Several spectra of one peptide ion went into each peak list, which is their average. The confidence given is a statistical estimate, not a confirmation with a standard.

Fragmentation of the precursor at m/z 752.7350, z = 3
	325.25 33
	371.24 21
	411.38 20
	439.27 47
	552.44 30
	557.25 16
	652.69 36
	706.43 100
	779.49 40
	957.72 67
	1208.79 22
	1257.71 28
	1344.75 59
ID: SALAGGLASALSTSLLHPIDSM[Oxidation]K (60%) / none of these (40%)
Ions assigned: 325.25: b4-H2O | 439.27: b6-H2O | 552.44: b7-H2O | 557.25: y16-H2O+++ | 706.43: y6 | 957.72: y19++ | 1257.71: y11 | 1344.75: y12

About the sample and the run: Species of origin: Zea mays. Fragmentation was done with HCD. The fragment scans are low resolution (about ±0.5 m/z).